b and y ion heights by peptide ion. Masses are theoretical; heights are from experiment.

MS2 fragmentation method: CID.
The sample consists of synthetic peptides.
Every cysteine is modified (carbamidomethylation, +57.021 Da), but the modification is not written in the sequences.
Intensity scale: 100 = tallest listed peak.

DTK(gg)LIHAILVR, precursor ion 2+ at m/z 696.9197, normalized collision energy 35
274.187 6 y2
354.729 2 y6^2+
387.271 27 y3
411.271 1 y7^2+
447.246 1 b7^2+
459.220 15 b3
467.813 2 y8^2+
500.355 26 y4
503.788 2 b8^2+
560.330 3 b9^2+
571.393 55 y5
572.304 30 b4
588.882 62 y9^2+
609.864 3 b10^2+
639.406 64 y10^2+
685.388 14 b5
708.452 100 y6
821.536 85 y7
822.447 52 b6
893.484 16 b7
934.620 58 y8
1006.568 21 b8
1119.652 8 b9
1176.758 2 y9
1218.720 17 b10

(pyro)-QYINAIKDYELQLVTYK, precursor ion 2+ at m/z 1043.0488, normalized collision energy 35
310.176 3 y2
388.187 5 b3
411.224 18 y3
502.230 12 b4
510.292 9 y4
573.267 100 b5
611.293 2 b10^2+
623.376 9 y5
667.835 3 b11^2+
686.351 11 b6
700.377 6 y11^2+
731.864 3 b12^2+
751.435 8 y6
756.919 4 y12^2+
788.406 10 b13^2+
792.438 5 y13^2+
849.459 12 y14^2+
864.519 16 y7
888.464 6 b15^2+
906.001 4 y15^2+
929.473 17 b8
993.562 11 y8
1092.536 6 b9
1156.625 21 y9
1221.579 14 b10
1271.652 44 y10
1334.663 3 b11
1399.747 50 y11
1462.721 7 b12
1512.831 11 y12
1575.805 3 b13
1583.868 3 y13
1674.874 6 b14
1775.921 2 b15

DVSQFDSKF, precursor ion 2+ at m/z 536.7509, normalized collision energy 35
166.086 23 y1
215.103 32 b2
294.181 9 y2
302.135 7 b3
322.158 2 y5^2+
381.213 15 y3
386.187 5 y6^2+
429.703 32 y7^2+
430.193 15 b4
454.211 20 b8^2+
479.237 20 y8^2+
496.240 23 y4
577.262 15 b5
643.309 37 y5
692.289 13 b6
771.367 14 y6
779.321 16 b7
858.399 100 y7
907.416 67 b8

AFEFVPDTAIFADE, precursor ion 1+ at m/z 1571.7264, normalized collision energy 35
594.277 4 y5
665.314 2 y6
766.362 2 y7
907.420 6 b8
978.441 100 y9
1077.510 8 y10
1091.541 30 b10
1224.578 3 y11
1238.609 22 b11
1309.646 23 b12
1353.621 3 y12
1424.673 19 b13

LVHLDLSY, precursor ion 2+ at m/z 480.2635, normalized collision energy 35
182.081 56 y1
269.113 28 y2
350.219 3 b3
382.197 3 y3
389.727 6 b7^2+
463.303 6 b4
497.224 1 y4
578.330 7 b5
610.308 2 y5
691.414 39 b6
747.367 2 y6
778.446 100 b7